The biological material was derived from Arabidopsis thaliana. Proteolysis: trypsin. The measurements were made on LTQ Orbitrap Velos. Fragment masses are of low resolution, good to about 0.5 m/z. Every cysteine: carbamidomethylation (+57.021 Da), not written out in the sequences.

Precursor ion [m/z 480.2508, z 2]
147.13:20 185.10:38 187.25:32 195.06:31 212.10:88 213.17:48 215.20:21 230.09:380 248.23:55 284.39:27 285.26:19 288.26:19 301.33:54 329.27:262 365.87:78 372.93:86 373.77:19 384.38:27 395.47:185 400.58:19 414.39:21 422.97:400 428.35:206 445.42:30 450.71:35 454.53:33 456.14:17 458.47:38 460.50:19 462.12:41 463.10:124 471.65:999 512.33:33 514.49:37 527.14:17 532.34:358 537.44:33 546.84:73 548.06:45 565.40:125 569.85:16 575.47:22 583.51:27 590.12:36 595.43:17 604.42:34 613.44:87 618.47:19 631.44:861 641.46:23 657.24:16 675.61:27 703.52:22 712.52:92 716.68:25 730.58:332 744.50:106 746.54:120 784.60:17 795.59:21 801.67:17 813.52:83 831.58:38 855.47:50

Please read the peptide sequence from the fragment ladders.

Precursor (2+) at m/z 480.2508: neutral mass 958.487 Da.

Here is the y series, read from the C-terminus and starting from water plus a proton (19.018):
y2 248.23: +229.21 = a gap that fits D + N, or K/Q + T (order open)
y3 395.47: +147.24 = F
y4 532.34: +136.87 = H
y5 631.44: +99.10 = V
y6 730.58: +99.14 = V
Remaining mass between the last y ion and MH+: 228.91 = a gap that fits D + N, or K/Q + T (order open)

Here is the b series, read from the N-terminus and starting from a proton (1.007):
b2 230.09: +229.08 = a gap that fits D + N, or K/Q + T (order open)
b3 329.27: +99.18 = V
b4 428.35: +99.08 = V
b5 565.40: +137.05 = H
b7 813.52: +248.12 = a gap that fits F + T, or M(+15.99) + T (order open)
Step from the last b ion to MH+ less water: 127.96 = K/Q

b 813.52 plus y 248.23 differs from the neutral mass plus two protons by 101.25 = T

That gives {229.08}VVHFT(K/Q); these steps do not settle the rest.

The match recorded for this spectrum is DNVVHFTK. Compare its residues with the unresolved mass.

The gap of 229.08 is DN, calculated 229.070.
Its calculated mass is 958.487 Da, and the precursor gives 958.487.

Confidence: high
Peak annotations: parent-H2O++ 471.65, y5 631.44, y7++ 422.97, b2 230.09, y4 532.34, y6 730.58, b3 329.27, b4 428.35, y3 395.47, b5 565.40, b6 or y6-H2O 712.52, b2-H2O 212.10, y5-H2O 613.44, b7 813.52, y6++ 365.87, y2 248.23, a3 301.33, y4-H2O 514.49, a5 537.44, b7-H2O 795.59